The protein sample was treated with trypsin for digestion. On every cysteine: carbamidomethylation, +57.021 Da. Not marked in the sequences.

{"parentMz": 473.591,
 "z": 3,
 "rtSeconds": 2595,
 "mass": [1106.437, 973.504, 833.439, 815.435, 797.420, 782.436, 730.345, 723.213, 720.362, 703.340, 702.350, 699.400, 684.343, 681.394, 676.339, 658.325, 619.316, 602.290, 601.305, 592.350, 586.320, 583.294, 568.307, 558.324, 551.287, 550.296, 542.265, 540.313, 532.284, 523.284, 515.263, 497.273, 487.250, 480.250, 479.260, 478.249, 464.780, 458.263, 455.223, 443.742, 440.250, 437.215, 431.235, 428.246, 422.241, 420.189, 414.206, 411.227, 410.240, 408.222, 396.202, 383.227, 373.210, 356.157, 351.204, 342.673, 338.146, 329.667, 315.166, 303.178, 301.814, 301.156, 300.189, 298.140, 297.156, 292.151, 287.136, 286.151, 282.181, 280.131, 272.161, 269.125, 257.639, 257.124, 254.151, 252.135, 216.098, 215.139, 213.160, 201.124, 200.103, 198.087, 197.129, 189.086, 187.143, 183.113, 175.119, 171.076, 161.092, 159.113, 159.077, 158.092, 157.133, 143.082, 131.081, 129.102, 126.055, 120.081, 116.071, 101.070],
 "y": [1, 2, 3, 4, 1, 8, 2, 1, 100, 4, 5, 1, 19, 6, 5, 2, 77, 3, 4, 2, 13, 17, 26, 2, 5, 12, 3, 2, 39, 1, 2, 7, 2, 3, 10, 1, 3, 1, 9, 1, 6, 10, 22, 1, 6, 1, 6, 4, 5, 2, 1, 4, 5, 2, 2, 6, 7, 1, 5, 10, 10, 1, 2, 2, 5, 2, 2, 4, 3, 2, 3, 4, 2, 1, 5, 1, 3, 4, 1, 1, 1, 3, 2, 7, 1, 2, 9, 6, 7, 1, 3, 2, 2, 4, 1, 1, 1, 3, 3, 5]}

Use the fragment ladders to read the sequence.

The neutral mass calculated from the precursor m/z 473.591 and charge 3+ is 1417.751 Da.

Reading the y ions from the C-terminus, with water plus a proton (19.018) as the start:
y1 175.119: +156.101 = R
y2 303.178: +128.059 = Q
y3 431.235: +128.057 = Q
y4 532.284: +101.049 = T
y5 619.316: +87.032 = S
y6 720.362: +101.046 = T
y7 833.439: +113.077 = L/I
Last y ion to whole peptide (MH+): 585.32 = an unresolved gap

The b ladder begins at 1.007 (a proton) and is read from the N-terminus:
b2 216.098: +215.091 = perhaps N + T, or Q + S (order unknown)
b3 315.166: +99.068 = V
b4 428.246: +113.080 = L/I
b6 586.320: +158.074 = perhaps A + S, or G + T (order unknown)
b7 699.400: +113.080 = L/I

These steps get as far as <gap 215.091>VL<gap 158.074>LTSTQQR, leaving the gaps open. Any L could be I.

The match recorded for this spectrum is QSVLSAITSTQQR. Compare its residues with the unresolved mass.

QS accounts for the 215.091 gap (calc. 215.091).
SA accounts for the 158.074 gap (calc. 158.069).
The whole peptide comes to 1417.753 Da, against 1417.751 measured.

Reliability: firm, 99%
Fragment ions: 720.362 (y6+) | 619.316 (y5+) | 532.284 (y4+) | 568.307 (b6-H2O+) | 431.235 (y3+) | 586.320 (b6+) | 303.178 (y2+) | 175.119 (y1+) | 782.436 (b8-H2O+) | 497.273 (b5-H2O+) | 161.092 (TS-CO internal) | 189.086 (TS internal) | 171.076 (TS-H2O internal) | 681.394 (b7-H2O+) | 414.206 (y3-NH3+) | 101.070 (a1+) | 373.210 (SAIT internal) | 410.240 (b4-H2O+) | 315.166 (b3+) | 297.156 (b3-H2O+) | 254.151 (LSA-H2O internal) | 702.350 (y6-H2O+) | 815.435 (y7-H2O+) | 286.151 (y2-NH3+) | 601.305 (y5-H2O+) | 703.340 (y6-NH3+) | 215.139 (IT internal) | 411.227 (b4-NH3+) | 216.098 (b2+) | 272.161 (LSA internal) | 282.181 (SVL-H2O internal) | 602.290 (y5-NH3+) | 159.077 (SA internal) | 833.439 (y7+) | 198.087 (b2-H2O+) | 300.189 (SVL internal) | 973.504 (y9-H2O+) | 197.129 (IT-H2O internal) | 558.324 (a6+) | 257.639 (y4-H2O++) | 298.140 (b3-NH3+) | 183.113 (LS-H2O internal) | 408.222 (y7-H2O++) | 158.092 (y1-NH3+) | 428.246 (b4+) | 131.081 (SA-CO internal) | 301.156 (y5-H2O++) | 443.742 (y8-H2O++) | 187.143 (IT-CO internal) | 257.124 (QQ internal) | 201.124 (LS internal) | 699.400 (b7+) | 213.160 (VL internal)